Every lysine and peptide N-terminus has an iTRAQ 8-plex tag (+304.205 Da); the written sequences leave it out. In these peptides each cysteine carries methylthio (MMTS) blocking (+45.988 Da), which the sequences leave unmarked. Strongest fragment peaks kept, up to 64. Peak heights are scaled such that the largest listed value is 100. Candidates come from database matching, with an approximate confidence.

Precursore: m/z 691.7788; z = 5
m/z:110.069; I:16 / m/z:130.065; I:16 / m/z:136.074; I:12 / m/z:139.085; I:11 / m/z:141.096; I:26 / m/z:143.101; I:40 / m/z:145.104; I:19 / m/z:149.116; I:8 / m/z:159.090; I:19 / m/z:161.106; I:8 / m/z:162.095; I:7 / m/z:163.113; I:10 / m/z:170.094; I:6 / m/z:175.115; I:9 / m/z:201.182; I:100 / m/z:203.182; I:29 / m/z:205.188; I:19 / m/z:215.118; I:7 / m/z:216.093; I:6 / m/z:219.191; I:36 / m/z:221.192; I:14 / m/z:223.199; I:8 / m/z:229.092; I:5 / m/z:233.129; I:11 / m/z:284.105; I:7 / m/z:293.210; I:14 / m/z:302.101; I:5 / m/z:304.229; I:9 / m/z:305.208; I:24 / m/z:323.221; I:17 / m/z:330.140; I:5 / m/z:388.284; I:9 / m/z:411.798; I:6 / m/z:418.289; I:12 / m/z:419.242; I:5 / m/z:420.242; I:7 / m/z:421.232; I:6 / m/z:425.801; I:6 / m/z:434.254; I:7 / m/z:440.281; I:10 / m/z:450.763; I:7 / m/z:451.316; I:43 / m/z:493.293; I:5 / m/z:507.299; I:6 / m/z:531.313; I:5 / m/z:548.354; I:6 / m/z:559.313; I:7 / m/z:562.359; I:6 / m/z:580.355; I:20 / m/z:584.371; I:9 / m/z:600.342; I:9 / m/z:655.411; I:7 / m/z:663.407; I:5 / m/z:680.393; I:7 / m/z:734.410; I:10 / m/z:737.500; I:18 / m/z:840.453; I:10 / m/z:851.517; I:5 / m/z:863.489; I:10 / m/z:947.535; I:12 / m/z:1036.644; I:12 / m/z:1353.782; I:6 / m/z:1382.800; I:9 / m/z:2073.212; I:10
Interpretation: KLGEMWNNTAADDKQPYEK, 90%
Theoretical neutral mass: 3453.8637 Da
Mass error: -1.8 ppm
Explained intensity: 23%
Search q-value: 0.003
Protein match: High mobility group protein B1 (HMGB1, P09429)
Position in protein: 128-146
Species: Homo sapiens
Measured neutral mass: 3453.858 Da
Fragment annotation: 136.07 [imm(Y)] | 159.09 [imm(W)] | 305.21 [cleaved tag] | 425.80 [b2^2+] | 451.32 [y1] | 562.36 [y2-18] | 580.36 [y2] | 734.41 [b7^2+] | 737.50 [b1] | 840.45 [y4] | 1036.64 [b4] | 1353.78 [b6] | 1382.80 [y6-18]

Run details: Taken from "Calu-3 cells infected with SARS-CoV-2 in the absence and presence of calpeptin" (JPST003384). Sample from Homo sapiens. Digested with trypsin. Acquisition instrument: TripleTOF 5600.